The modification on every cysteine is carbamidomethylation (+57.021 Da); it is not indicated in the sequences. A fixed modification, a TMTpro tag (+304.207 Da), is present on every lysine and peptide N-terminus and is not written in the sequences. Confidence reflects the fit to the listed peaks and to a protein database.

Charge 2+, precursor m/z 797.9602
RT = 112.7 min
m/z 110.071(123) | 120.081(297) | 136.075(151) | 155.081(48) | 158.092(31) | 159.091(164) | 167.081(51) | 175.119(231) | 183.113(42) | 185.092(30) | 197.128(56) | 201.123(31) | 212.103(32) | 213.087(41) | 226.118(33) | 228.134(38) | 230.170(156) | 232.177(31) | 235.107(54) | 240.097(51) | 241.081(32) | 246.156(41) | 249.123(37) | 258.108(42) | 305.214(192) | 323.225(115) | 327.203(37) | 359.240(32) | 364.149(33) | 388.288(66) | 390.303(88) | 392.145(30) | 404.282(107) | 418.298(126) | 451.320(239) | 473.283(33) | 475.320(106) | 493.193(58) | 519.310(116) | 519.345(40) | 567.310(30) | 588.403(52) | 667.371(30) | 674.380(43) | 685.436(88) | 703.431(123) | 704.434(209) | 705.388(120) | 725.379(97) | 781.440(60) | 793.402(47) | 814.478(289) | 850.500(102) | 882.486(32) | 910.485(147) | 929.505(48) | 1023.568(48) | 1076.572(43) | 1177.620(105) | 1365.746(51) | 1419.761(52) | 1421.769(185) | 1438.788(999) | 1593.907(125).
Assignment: ITFDEIVNIAR
Estimated probability: 99%
Calculated mass: 1593.9051 Da | Matched intensity: 33% | Termini: one end was not made by the enzyme | Stretches of unproven order: none
Matched peaks:
mz,ion
120.081,imm. F
158.092,y1-17
175.119,y1
246.156,y2
305.214,tag ion
327.203,int IVN
359.240,y3
364.149,int TFD
390.303,a1
392.145,int FDE
418.298,b1
473.283,y4
493.193,int TFDE
519.345,b2
685.436,y6
781.440,b4
814.478,y7
882.486,a5
910.485,b5
929.505,y8
1023.568,b6
1076.572,y9
1177.620,y10

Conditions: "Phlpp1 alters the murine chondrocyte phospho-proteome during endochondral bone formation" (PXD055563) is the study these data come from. The sample material stems from Mus musculus. Recorded for this sample: material: chondrocytes; extract: total protein (unenriched); fraction: 12. Digestion of the proteins employed trypsin. Analysis was carried out on Orbitrap Fusion Lumos.